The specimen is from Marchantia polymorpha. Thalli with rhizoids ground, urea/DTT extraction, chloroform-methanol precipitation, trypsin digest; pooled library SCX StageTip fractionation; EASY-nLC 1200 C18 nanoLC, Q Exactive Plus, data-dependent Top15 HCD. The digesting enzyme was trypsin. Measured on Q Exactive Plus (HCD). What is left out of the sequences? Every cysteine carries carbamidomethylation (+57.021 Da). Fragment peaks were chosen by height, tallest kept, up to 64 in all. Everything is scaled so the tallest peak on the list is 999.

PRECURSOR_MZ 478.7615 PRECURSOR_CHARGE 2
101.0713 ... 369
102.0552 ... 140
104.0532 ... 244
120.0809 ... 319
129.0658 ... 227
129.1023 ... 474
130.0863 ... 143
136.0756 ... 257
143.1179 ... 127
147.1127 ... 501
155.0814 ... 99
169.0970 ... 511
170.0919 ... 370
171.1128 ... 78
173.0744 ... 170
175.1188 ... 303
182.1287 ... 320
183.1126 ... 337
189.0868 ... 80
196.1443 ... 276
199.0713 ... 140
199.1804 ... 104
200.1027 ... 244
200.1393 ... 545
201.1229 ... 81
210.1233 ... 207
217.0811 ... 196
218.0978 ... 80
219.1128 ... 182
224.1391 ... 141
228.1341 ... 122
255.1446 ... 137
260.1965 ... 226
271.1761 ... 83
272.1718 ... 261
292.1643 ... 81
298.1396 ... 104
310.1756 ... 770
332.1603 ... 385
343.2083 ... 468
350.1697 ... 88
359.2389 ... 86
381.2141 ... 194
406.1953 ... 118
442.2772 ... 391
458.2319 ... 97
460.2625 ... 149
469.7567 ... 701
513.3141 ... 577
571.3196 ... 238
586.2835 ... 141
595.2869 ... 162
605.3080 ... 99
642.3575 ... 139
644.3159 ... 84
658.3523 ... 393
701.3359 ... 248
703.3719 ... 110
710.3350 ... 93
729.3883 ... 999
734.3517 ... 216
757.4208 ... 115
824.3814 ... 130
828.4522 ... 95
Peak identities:
175.1188  y1
359.2389  y3
571.3196  y5
658.3523  y6
757.4208  y7
828.4522  y8
129.0658  b2
200.1027  b3
101.0713  a2
469.7567  precursor-18^2
Plausible peptides:
  AGAVSPDIAR	0.99
Formula: C40H69N13O14
Monoisotopic mass: 955.5087 Da
Precursor mass error: -0.3 ppm
Explained intensity: 18%
Bonds covered: 6 of 9
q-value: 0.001
Stretches of unproven order: A1-G2, P6-D7, I8-A9